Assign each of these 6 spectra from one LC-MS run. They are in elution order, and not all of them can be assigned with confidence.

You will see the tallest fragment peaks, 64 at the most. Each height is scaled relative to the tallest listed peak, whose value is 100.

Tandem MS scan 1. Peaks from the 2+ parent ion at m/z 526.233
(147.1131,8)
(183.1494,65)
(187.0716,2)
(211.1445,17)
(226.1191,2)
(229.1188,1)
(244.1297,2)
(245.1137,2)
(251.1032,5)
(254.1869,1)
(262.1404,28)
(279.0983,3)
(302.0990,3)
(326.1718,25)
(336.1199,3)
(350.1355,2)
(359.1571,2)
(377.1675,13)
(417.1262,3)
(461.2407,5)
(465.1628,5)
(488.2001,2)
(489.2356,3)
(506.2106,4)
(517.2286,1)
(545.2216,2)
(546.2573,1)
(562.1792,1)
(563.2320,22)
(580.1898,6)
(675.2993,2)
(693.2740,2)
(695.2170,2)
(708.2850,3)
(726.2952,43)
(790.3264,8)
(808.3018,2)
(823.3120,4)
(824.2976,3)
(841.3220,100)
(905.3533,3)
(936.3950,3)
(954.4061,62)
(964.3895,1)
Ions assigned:
| m/z | ion |
|---|---|
| 841.32 | y7 |
| 183.15 | a2 |
| 954.41 | y8 |
| 726.30 | y6 |
| 262.14 | y2 |
| 326.17 | b3 |
| 563.23 | y5 |
| 211.14 | b2 |
| 377.17 | y3 |
| 790.33 | b7 |
| 147.11 | y1 |
| 465.16 | int DYGE |
| 251.10 | int DY-CO |
| 461.24 | a4 |
| 823.31 | y7-H2O |
| 506.21 | y4 |
| 489.24 | b4 |
| 417.13 | int GEDD |
| 824.30 | y7-NH3 |
| 279.10 | int DY |
| 936.40 | y8-H2O |
| 905.35 | b8 |
| 708.29 | y6-H2O |
| 336.12 | int DYG |
| 302.10 | int GED |
| 244.13 | y2-H2O |
| 675.30 | b6 |
| 488.20 | y4-H2O |
| 245.11 | y2-NH3 |
| 545.22 | y5-H2O |
| 187.07 | int GE |
| 359.16 | y3-H2O |
| 350.14 | int YGE |
| 546.26 | b5 |
| 517.23 | p-H2O(2+) |
| 229.12 | int LD |
Sequence: PLDYGEDDK 0.99
Bond coverage: 8 of 8

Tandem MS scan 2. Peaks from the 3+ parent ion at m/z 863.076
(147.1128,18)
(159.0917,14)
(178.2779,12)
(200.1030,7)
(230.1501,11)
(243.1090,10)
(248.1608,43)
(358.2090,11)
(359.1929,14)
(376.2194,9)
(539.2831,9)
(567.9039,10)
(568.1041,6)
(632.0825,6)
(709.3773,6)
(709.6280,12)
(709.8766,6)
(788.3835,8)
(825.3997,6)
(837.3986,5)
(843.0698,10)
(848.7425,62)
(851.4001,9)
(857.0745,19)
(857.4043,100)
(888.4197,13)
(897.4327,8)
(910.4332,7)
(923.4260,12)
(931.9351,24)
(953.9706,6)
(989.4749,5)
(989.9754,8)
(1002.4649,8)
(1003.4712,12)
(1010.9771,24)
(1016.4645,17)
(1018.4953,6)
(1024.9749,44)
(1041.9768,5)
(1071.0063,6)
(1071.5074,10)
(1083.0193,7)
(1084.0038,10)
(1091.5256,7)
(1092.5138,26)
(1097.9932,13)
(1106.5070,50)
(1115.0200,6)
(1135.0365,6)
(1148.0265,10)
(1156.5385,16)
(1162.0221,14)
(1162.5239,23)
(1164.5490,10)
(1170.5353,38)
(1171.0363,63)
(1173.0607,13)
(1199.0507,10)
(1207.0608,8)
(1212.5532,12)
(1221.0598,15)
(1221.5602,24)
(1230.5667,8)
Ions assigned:
| m/z | ion |
|---|---|
| 857.40 | p-NH3(3+) |
| 1171.04 | b19(2+) 13C |
| 1106.51 | b18(2+) |
| 1024.97 | b17(2+) |
| 248.16 | y2 |
| 1170.54 | b19(2+) |
| 931.94 | b16(2+) |
| 1221.56 | b20(2+) 13C |
| 1162.52 | b19-NH3(2+) 13C |
| 857.07 | p-H2O(3+) |
| 147.11 | y1 |
| 1016.46 | b17-NH3(2+) |
| 1221.06 | b20(2+) |
| 1162.02 | b19-NH3(2+) |
| 159.09 | imm. W |
| 359.19 | y3-NH3 |
| 1173.06 | y19(2+) |
| 1097.99 | b18-NH3(2+) |
| 888.42 | b15(2+) |
| 923.43 | y7-H2O |
| 1212.55 | y10 |
| 358.21 | y3-H2O |
| 230.15 | y2-H2O |
| 1164.55 | y19-NH3(2+) |
| 243.11 | b2 |
| 376.22 | y3 |
| 539.28 | y4 |
| 788.38 | b13(2+) |
| 897.43 | y15-NH3(2+) |
| 1091.53 | y18(2+) |
| 1083.02 | y18-NH3(2+) |
| 200.10 | int AQ |
| 953.97 | y16-NH3(2+) |
| 1018.50 | y17-NH3(2+) |
Sequence: (+43.01)-AQYEEIAQRSRAEAESWYQTK 0.80

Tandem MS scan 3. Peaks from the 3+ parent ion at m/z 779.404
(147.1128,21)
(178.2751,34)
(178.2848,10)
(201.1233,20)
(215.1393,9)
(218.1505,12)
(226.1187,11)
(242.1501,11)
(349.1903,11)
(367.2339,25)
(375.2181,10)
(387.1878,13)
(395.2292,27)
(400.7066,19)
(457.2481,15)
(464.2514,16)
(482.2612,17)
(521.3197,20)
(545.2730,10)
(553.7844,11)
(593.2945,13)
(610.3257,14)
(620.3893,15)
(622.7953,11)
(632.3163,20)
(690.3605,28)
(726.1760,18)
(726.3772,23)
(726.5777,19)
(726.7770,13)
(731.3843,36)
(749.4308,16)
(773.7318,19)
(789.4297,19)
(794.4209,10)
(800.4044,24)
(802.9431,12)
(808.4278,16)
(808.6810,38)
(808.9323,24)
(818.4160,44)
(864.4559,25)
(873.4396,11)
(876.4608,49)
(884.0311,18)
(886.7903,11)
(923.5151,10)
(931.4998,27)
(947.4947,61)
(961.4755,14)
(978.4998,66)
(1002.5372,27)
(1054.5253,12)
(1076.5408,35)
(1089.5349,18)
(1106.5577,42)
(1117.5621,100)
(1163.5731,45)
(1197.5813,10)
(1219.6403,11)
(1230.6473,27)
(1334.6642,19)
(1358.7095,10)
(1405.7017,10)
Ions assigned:
| m/z | ion |
|---|---|
| 1117.56 | b10 |
| 978.50 | y8 |
| 818.42 | b7 |
| 1106.56 | y9 |
| 731.38 | b6 |
| 931.50 | b8 |
| 1002.54 | b9 |
| 1230.65 | b11 |
| 864.46 | y7 |
| 800.40 | b7-H2O |
| 147.11 | y1 |
| 201.12 | int SL |
| 632.32 | b5 |
| 521.32 | y4 |
| 773.73 | p-NH3(3+) |
| 1334.66 | y11 |
| 400.71 | b7-H2O(2+) |
| 1089.53 | y9-NH3 |
| 749.43 | y6 |
| 620.39 | y5 |
| 457.25 | b8-H2O(2+) |
| 610.33 | y10(2+) |
| 961.48 | y8-NH3 |
| 387.19 | int SLAD |
| 1219.64 | y10 |
| 242.15 | int LQ |
| 553.78 | y9(2+) |
| 545.27 | y9-NH3(2+) |
| 1405.70 | y12 |
| 375.22 | y6(2+) |
| 1358.71 | b12 |
Sequence: (+43.01)-GRVFEVSLADLQNDEVAFRK 0.30

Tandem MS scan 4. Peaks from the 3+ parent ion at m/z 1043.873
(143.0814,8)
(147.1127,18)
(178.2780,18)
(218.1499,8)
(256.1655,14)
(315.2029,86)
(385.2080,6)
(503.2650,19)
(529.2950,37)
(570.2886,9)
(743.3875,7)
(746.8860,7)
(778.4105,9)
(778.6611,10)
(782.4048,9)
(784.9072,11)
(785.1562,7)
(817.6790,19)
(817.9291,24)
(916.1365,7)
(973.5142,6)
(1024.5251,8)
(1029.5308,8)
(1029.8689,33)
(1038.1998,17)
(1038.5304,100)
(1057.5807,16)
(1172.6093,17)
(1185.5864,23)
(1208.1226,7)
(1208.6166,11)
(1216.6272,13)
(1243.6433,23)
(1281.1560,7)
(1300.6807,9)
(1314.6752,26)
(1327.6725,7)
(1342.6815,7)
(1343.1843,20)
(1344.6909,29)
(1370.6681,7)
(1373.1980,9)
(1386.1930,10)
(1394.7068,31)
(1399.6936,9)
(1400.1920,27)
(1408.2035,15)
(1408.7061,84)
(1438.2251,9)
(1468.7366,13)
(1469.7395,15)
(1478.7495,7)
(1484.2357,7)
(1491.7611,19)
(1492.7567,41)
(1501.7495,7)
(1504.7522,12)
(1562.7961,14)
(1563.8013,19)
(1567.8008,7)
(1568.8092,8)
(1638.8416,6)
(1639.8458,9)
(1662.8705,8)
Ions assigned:
| m/z | ion |
|---|---|
| 315.20 | y3 |
| 529.30 | y10(2+) |
| 1344.69 | y13 |
| 1400.19 | b27-NH3(2+) 13C |
| 1185.59 | b11 |
| 1243.64 | y12 |
| 1343.18 | b26(2+) 13C |
| 503.27 | y5 |
| 1563.80 | y15 13C |
| 1491.76 | y14 |
| 147.11 | y1 |
| 1172.61 | y11 |
| 1038.20 | p-NH3(3+) |
| 1057.58 | y10 |
| 1408.20 | b27(2+) |
| 1469.74 | b14 13C |
| 1562.80 | y15 |
| 256.17 | b2 |
| 1468.74 | b14 |
| 570.29 | b5 |
| 1399.69 | b27-NH3(2+) |
| 1639.85 | b16 13C |
| 1373.20 | y27(2+) |
| 218.15 | y2 |
| 143.08 | b1 |
| 1568.81 | b15 13C |
| 1342.68 | b26(2+) |
| 1327.67 | y13-NH3 |
| 1567.80 | b15 |
| 1638.84 | b16 |
| 385.21 | b3 |
Sequence: (+43.01)-VLENAEGARTTPSVVAFTADGERLVGMPAK 0.75

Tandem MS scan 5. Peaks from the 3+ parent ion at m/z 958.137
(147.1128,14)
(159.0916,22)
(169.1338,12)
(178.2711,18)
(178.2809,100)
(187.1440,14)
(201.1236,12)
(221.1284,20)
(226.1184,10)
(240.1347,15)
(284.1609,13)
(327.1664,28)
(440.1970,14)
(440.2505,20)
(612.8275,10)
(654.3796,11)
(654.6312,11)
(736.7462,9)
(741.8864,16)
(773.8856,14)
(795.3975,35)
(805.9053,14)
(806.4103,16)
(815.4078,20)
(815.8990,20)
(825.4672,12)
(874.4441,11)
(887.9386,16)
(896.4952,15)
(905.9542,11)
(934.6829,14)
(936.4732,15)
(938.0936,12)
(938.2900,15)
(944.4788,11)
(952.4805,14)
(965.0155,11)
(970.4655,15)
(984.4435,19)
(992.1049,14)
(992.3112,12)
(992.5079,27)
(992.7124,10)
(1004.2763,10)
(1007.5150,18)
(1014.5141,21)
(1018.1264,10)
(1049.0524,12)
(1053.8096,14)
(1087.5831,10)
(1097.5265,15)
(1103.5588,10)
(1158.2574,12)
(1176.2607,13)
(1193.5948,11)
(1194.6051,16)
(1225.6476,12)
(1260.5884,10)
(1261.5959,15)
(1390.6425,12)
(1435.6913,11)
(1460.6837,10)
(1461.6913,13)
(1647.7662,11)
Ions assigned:
| m/z | ion |
|---|---|
| 159.09 | imm. W |
| 221.13 | a2 |
| 984.44 | y8 |
| 806.41 | b13(2+) 13C |
| 1097.53 | y9 |
| 1261.60 | y10 13C |
| 805.91 | b13(2+) |
| 147.11 | y1 |
| 1461.69 | y12 13C |
| 201.12 | y4-NH3(2+) |
| 1435.69 | p(2+) |
| 1260.59 | y10 |
| 1460.68 | y12 |
| 612.83 | b10(2+) |
| 1087.58 | b9 |
Sequence: TFNIDVRQLHWAEYIENYC(+57.02)LGTK at M+2 0.90
Bond coverage: 7 of 22

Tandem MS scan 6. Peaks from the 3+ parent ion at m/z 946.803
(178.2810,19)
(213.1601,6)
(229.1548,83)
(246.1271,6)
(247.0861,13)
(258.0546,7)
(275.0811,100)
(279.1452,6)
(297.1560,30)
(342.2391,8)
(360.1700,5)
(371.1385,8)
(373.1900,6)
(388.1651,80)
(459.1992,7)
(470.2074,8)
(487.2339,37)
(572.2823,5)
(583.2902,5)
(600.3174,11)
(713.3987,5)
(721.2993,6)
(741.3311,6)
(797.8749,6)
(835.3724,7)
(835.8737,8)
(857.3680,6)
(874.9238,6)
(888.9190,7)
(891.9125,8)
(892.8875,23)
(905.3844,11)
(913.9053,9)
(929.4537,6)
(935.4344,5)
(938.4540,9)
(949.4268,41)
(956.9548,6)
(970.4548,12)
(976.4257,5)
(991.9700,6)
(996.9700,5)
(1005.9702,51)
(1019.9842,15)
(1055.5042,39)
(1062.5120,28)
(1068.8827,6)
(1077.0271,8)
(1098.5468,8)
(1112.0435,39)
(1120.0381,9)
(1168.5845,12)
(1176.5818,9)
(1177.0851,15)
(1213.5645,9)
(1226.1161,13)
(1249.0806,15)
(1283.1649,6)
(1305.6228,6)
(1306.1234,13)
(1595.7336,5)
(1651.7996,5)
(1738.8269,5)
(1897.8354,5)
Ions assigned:
| m/z | ion |
|---|---|
| 275.08 | b2 |
| 229.15 | y2 |
| 388.17 | b3 |
| 487.23 | b4 |
| 1177.09 | y19(2+) 13C |
| 1249.08 | b20(2+) |
| 1019.98 | b16(2+) |
| 247.09 | a2 |
| 1306.12 | b21(2+) 13C |
| 1226.12 | y20(2+) |
| 600.32 | b5 |
| 1176.58 | y19(2+) |
| 1120.04 | y18(2+) |
| 1213.56 | b19(2+) |
| 371.14 | b3-NH3 |
| 342.24 | y3 |
| 470.21 | b4-NH3 |
| 459.20 | int SHYA |
| 258.05 | b2-NH3 |
| 1305.62 | b21(2+) |
| 373.19 | int C(+57.02)IV |
| 213.16 | int IV |
| 713.40 | b6 |
| 360.17 | a3 |
| 583.29 | b5-NH3 |
| 996.97 | y16-H2O(2+) |
Sequence: NC(+57.02)IVLIDSTPYRQWYESHYALPL 0.90
Bond coverage: 9 of 22

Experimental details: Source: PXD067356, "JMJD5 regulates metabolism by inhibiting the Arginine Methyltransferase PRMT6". The study's record names Homo sapiens and Mus musculus. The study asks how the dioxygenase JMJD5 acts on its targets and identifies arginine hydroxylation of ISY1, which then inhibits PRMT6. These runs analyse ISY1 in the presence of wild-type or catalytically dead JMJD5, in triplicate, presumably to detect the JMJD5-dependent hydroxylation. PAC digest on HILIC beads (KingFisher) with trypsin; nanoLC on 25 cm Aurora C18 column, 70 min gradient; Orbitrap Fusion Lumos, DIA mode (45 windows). Proteolysis: trypsin. The instrument was Orbitrap Fusion Lumos, and the fragmentation method was HCD.